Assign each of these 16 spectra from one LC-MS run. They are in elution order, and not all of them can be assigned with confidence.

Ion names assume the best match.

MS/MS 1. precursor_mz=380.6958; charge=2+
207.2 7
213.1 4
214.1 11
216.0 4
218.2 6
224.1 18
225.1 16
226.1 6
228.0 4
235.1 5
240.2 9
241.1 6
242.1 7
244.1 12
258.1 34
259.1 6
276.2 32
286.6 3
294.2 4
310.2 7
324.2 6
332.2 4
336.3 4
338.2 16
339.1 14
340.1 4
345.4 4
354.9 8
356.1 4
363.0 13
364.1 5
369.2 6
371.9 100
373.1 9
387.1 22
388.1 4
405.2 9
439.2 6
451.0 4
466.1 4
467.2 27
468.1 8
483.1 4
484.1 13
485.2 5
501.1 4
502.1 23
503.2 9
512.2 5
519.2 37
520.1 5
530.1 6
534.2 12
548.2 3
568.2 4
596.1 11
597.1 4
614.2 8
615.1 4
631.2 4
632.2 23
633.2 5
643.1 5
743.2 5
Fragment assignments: 276.2 (y2 +EK), 632.2 (y5 +DQI), 244.1 (b3 +AGD), 258.1 (y2-H2O), 354.9 (b4-NH3), 467.2 (b5-H2O), 596.1 (b6-H2O), 216.0 (a3), 371.9 (parent-H2O^2), 633.2 (y5+i)
First choice: AGDQIEK
Certainty: 90%
Not ruled out: none in contention

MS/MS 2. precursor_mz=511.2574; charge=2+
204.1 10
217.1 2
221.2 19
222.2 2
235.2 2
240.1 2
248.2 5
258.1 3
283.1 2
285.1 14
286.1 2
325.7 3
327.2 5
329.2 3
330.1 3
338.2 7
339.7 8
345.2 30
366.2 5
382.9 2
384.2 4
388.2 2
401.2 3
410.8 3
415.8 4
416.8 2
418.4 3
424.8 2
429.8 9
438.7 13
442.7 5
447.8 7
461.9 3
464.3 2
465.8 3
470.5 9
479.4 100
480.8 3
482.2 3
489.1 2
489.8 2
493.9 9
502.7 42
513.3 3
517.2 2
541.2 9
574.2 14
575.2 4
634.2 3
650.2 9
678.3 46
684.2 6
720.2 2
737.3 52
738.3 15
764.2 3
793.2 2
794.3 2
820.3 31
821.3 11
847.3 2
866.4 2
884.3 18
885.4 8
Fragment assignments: no ion series assigned
First choice: none found

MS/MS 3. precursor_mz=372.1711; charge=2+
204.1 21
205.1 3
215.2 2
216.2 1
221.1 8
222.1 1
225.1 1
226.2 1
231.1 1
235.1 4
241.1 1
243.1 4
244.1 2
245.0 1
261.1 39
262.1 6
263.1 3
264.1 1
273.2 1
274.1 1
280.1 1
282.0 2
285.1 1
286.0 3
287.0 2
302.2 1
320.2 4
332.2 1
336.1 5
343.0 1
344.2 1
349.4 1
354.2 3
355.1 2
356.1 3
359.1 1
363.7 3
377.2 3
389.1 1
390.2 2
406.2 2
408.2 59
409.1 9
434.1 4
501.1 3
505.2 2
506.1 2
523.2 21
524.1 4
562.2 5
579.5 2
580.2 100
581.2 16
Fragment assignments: 204.1 (y2 +GK), 261.1 (y3 +G), 408.2 (y4 +F), 523.2 (y5 +D), 580.2 (y6 +G), 221.1 (b2 +YG), 336.1 (b3 +D), 243.1 (y3-H2O), 562.2 (y6-H2O), 409.1 (y4+i), 524.1 (y5+i), 581.2 (y6+i)
First choice: YGDFGGK
Certainty: 95%
Not ruled out: none in contention

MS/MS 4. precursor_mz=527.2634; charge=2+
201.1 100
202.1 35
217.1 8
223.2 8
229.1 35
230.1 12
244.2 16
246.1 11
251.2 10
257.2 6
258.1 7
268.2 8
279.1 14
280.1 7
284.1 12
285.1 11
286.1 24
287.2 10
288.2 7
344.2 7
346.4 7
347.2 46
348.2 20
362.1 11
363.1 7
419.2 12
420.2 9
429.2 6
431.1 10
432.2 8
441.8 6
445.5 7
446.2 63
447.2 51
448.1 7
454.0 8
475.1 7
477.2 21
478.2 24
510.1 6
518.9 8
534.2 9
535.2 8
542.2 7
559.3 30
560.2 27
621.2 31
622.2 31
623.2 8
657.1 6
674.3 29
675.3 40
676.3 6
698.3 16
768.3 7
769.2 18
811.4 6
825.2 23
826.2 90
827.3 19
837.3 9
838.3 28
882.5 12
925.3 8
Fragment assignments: no ion series assigned
First choice: no confident match

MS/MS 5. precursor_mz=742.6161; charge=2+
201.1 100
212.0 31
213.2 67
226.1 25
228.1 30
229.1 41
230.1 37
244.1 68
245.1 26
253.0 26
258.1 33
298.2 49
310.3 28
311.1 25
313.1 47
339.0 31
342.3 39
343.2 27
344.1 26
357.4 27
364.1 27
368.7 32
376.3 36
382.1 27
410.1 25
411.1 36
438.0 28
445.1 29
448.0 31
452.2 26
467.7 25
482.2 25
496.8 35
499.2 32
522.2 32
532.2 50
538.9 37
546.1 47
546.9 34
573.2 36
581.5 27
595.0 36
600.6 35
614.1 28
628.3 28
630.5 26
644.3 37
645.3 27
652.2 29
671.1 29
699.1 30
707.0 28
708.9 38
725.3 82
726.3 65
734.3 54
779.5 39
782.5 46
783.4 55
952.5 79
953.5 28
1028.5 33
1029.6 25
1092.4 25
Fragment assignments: no ion series assigned
First choice: no peptide assigned

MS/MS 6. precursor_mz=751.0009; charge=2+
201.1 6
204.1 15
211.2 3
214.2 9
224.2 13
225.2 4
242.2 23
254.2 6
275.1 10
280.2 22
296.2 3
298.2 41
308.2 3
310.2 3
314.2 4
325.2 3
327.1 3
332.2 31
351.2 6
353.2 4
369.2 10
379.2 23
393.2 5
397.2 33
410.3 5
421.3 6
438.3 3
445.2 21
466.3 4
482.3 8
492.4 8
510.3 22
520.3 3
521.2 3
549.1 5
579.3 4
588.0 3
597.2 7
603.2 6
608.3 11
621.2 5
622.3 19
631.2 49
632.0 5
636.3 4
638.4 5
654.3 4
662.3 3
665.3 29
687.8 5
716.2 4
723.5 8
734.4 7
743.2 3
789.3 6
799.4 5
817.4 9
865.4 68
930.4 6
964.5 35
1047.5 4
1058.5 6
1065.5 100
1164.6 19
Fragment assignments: no ion series assigned
First choice: not identified

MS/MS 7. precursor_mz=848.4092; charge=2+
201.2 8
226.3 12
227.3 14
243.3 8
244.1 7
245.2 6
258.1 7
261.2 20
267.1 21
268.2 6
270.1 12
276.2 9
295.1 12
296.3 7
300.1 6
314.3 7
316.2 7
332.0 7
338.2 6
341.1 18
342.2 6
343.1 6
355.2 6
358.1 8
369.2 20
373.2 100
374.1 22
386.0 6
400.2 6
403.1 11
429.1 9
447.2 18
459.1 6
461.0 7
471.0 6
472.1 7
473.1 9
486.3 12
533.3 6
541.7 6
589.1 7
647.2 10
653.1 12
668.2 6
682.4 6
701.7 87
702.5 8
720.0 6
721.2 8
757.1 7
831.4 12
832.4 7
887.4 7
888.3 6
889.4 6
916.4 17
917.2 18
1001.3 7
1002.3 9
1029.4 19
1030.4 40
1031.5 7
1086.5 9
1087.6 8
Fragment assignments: 276.2 (y2 +EK), 373.2 (y3 +P), 486.3 (y4 +I), 682.4 (y6 +PV), 653.1 (y11^2), 701.7 (y12^2 +P), 295.1 (b2 +FF), 258.1 (y2-H2O), 355.2 (y3-H2O), 267.1 (a2)
First choice: FFPPYDC[+57.0215]SPVIPEK
Certainty: 90%
Not ruled out: none in contention

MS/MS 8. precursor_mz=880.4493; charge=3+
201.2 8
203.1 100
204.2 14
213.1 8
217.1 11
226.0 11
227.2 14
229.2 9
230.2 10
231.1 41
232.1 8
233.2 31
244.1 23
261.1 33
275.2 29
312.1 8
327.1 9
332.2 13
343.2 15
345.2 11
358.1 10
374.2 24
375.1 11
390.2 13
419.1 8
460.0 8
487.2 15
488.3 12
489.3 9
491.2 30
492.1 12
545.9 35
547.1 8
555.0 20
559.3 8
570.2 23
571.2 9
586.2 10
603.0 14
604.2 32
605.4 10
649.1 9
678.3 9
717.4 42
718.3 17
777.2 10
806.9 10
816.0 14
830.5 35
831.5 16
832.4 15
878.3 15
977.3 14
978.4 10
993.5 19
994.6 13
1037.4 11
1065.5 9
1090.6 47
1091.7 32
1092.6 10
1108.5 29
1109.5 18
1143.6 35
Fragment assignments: no ion series assigned
First choice: unidentified

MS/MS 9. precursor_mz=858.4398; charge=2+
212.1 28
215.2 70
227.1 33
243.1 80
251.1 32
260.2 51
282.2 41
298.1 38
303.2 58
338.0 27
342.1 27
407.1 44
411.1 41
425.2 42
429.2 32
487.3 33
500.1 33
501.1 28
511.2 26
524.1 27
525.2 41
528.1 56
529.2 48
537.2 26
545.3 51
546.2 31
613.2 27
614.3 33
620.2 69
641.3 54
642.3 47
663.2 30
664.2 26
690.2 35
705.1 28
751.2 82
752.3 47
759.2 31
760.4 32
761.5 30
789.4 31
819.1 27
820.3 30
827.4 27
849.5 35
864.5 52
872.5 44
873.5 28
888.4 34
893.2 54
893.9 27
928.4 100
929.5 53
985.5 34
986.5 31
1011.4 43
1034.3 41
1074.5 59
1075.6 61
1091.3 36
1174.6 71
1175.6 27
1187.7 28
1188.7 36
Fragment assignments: 620.2 (y6), 751.2 (y7 +M), 864.5 (y8 +I), 1011.4 (y9 +F), 1174.6 (y10 +Y), 243.1 (b2 +EL), 705.1 (b6), 425.2 (b4-H2O), 524.1 (b5-H2O), 215.2 (a2), 849.5 (parent-H2O^2), 752.3 (y7+i), 1175.6 (y10+i)
First choice: ELLSVYFIMGSNNTK
Certainty: 90%
Not ruled out: none in contention

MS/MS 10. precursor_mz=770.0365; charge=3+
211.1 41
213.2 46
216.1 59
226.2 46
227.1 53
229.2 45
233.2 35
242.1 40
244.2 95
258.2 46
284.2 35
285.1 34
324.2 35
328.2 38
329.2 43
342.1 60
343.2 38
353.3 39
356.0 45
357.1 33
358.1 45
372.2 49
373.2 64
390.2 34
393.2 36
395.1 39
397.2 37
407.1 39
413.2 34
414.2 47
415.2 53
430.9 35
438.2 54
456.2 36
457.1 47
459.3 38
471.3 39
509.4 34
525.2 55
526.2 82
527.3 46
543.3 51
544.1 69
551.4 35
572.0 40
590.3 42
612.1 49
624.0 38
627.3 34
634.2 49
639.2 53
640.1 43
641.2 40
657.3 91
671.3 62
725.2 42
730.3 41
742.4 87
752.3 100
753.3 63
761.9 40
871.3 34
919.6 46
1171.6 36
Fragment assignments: no ion series assigned
First choice: no reliable match

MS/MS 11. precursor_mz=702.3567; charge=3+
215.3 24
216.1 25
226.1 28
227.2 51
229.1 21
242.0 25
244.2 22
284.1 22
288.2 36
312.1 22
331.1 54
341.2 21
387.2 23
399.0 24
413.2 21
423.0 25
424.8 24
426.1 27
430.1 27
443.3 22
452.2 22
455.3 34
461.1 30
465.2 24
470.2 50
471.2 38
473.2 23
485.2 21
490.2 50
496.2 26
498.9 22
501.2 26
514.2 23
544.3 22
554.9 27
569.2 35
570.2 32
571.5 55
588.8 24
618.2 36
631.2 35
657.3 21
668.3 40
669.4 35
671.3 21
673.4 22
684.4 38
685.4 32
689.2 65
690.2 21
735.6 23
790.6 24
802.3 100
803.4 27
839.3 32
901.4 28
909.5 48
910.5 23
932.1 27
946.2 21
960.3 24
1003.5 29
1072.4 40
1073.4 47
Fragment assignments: no ion series assigned
First choice: unidentified

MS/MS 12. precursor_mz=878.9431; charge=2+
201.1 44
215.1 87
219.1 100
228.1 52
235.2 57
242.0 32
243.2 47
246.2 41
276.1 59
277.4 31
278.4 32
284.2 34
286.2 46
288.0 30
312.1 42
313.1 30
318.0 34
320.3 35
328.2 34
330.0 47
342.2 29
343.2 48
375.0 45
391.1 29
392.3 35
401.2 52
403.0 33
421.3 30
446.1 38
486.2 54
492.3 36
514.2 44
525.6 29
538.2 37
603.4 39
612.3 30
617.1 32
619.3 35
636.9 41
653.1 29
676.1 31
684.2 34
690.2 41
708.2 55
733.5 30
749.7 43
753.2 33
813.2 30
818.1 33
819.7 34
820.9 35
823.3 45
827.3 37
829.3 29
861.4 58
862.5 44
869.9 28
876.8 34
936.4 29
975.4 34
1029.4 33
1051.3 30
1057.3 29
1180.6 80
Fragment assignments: 288.0 (y2 +IR), 708.2 (y6), 823.3 (y7 +D), 936.4 (y8 +L), 1051.3 (y9 +D), 1180.6 (y10 +E), 401.2 (b4-H2O), 391.1 (a4), 869.9 (parent-H2O^2)
First choice: IAFSSAEDLDATFTIR
Certainty: 90%
Not ruled out: none in contention

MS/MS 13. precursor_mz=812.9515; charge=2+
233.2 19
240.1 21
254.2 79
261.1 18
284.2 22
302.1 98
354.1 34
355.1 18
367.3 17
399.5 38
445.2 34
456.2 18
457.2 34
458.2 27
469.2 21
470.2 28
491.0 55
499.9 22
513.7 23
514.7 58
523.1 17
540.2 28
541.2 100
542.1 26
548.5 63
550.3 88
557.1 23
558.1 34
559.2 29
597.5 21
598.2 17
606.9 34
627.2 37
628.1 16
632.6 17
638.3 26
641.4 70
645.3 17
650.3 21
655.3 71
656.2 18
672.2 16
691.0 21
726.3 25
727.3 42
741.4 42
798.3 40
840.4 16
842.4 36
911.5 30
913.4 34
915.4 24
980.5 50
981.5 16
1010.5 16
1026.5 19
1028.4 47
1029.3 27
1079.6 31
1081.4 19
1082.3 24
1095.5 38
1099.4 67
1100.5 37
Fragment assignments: no ion series assigned
First choice: none found

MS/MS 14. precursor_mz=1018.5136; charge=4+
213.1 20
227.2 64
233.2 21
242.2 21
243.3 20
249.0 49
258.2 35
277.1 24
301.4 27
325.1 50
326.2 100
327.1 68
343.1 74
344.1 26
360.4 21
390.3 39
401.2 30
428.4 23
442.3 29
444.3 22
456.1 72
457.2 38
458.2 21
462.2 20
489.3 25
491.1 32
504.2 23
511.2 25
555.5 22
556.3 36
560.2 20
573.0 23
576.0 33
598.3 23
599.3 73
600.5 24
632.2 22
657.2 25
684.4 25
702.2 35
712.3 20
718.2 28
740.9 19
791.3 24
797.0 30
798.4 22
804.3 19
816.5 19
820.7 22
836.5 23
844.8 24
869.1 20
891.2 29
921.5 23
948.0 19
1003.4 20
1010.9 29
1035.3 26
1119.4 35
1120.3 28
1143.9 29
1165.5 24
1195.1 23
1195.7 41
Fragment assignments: no ion series assigned
First choice: no peptide assigned

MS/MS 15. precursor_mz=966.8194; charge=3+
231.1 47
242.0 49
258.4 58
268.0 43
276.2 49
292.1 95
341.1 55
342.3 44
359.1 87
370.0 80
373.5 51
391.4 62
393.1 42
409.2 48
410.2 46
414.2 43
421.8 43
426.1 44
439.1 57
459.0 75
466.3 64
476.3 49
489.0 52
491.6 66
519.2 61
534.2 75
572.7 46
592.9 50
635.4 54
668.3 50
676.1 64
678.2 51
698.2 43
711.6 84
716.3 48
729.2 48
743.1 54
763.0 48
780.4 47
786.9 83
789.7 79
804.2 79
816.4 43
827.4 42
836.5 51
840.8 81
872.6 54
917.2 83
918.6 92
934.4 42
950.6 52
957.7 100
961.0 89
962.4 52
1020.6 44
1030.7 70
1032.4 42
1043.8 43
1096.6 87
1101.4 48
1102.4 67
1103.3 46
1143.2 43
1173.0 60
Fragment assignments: 276.2 (y2 +EK), 534.2 (y4 +EE), 676.1 (y6 +AA), 804.2 (y7 +Q), 1101.4 (y10 +AIL), 292.1 (b3 +GYA), 934.4 (b17^2), 917.2 (y8 or y16^2), 1030.7 (y9 or y18^2)
First choice: GYAVGQFNLNNLEFTQAILQAAEEEK at M+1
Certainty: 90%
Not ruled out: none in contention

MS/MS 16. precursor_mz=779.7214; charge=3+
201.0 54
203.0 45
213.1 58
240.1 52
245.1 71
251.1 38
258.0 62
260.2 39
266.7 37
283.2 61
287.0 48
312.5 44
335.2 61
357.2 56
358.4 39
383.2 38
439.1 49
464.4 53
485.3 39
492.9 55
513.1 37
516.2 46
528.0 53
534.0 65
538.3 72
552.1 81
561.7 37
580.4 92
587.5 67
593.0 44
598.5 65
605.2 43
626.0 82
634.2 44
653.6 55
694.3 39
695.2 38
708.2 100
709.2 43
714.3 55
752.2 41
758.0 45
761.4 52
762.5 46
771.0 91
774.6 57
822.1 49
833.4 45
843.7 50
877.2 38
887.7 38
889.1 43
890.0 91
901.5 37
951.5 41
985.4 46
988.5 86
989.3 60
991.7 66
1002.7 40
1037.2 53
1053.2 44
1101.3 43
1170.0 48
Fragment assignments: no ion series assigned
First choice: unassigned

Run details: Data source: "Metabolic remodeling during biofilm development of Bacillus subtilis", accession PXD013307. Sample source (organism): Bacillus subtilis subsp. subtilis NCIB 3610 = ATCC 6051 = DSM 10. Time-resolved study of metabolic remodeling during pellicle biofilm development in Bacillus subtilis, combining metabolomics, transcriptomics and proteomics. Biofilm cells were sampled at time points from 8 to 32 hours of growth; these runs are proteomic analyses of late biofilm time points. Sample details: strain: NCIB 3610; material: pellicle biofilm cells; time: 32 h. The digest was prepared with trypsin. Ion dissociation was performed by HCD. Fragment tolerance: 0.5 m/z.